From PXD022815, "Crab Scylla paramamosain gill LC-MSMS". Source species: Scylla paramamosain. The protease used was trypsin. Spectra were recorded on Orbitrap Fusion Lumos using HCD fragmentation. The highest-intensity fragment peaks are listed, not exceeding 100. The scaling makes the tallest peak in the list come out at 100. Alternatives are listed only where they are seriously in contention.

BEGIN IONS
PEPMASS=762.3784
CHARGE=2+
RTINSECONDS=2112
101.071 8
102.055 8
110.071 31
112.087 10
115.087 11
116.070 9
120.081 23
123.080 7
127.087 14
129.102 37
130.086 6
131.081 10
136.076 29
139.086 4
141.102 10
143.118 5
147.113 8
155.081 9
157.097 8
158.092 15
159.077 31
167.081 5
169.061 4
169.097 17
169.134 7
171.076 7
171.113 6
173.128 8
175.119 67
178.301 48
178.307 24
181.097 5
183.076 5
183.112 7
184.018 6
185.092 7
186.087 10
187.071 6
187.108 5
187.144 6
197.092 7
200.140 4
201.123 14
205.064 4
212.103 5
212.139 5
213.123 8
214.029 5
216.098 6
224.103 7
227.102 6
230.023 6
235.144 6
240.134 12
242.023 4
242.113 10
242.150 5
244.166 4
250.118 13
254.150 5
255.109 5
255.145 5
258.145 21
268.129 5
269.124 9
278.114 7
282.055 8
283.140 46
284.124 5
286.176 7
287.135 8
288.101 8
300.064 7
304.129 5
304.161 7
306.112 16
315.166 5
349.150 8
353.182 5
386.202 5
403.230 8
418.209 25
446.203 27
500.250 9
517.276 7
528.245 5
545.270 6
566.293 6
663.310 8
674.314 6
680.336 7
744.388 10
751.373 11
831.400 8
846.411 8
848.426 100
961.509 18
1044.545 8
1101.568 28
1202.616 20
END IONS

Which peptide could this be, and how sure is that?
TGVTGM[Oxidation]LPANYVER
Confidence in the match: 0.99

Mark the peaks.
102.055 = Imm-E | 112.087 = Imm-R-NH3 | 131.081 = a2 | 136.076 = Imm-Y | 158.092 = y1-NH3 | 159.077 = b2 | 175.119 = y1 | 240.134 = b3-H2O | 258.145 = b3 | 283.140 = int. PAN | 287.135 = y2-NH3 | 288.101 = int. TGM[Oxidation]-H2O | 304.161 = y2 | 306.112 = int. TGM[Oxidation] | 315.166 = int. GVTG | 349.150 = int. ANY | 386.202 = y3-NH3 | 403.230 = y3 | 446.203 = int. PANY | 545.270 = int. PANYV | 566.293 = y4 | 663.310 = y5-NH3 | 674.314 = int. PANYVE | 680.336 = y5 | 751.373 = y6 | 831.400 = y7-NH3 | 848.426 = y7 | 961.509 = y8 | 1044.545 = y9-CH4SO | 1101.568 = y10-CH4SO | 1202.616 = y11-CH4SO